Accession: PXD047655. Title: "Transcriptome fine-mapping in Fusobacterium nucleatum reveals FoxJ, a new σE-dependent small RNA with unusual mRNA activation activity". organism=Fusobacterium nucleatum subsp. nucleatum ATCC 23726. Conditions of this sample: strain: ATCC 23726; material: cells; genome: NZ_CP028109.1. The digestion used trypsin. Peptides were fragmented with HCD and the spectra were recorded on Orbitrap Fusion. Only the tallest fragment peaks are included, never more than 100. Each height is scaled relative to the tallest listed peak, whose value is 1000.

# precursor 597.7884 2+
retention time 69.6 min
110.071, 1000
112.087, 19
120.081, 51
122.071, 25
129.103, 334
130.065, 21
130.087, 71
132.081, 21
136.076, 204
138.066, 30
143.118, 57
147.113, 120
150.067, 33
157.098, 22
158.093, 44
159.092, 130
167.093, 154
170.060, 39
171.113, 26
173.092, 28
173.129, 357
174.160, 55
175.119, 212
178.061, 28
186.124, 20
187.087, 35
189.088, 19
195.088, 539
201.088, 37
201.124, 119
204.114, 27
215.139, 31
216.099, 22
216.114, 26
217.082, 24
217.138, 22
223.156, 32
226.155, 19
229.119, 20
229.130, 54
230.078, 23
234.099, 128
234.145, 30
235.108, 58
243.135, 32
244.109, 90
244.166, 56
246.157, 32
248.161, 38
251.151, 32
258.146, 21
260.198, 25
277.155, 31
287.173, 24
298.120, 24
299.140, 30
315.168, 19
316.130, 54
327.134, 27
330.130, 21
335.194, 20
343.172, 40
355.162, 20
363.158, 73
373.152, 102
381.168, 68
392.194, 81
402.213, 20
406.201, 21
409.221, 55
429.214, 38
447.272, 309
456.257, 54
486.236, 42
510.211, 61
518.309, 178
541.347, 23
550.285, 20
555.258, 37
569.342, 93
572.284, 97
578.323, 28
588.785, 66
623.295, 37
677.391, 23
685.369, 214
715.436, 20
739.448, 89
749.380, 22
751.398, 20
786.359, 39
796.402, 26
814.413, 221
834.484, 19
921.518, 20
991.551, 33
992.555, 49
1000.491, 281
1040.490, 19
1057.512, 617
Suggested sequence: HGWELYYAR
Certainty: 0.99
Other contenders: -
Molecular formula: C57H75N15O14; Calculated mass: 1193.5618 Da; Mass error: +0.4 ppm
Peak labels:
* 110.071 = immonium H
* 112.087 = immonium R-17
* 136.076 = immonium Y
* 158.093 = y1-17
* 159.092 = immonium W
* 167.093 = a2
* 175.119 = y1
* 195.088 = b2
* 215.139 = internal EL-28
* 216.114 = internal GW-28
* 229.130 = y2-17
* 235.108 = internal YA
* 243.135 = internal EL
* 244.109 = internal GW
* 246.157 = y2
* 277.155 = internal LY
* 298.120 = internal WE-18
* 299.140 = internal YY-28
* 316.130 = internal WE
* 327.134 = internal YY
* 363.158 = b3-18
* 373.152 = internal GWE
* 381.168 = b3
* 392.194 = y3-17
* 406.201 = internal ELY
* 409.221 = y3
* 429.214 = internal WEL
* 486.236 = internal GWEL
* 510.211 = b4
* 555.258 = y4-17
* 572.284 = y4
* 588.785 = precursor-18^2+
* 623.295 = b5
* 685.369 = y5
* 786.359 = b6
* 796.402 = y6-18
* 814.413 = y6
* 1000.491 = y7
* 1040.490 = y8-17
* 1057.512 = y8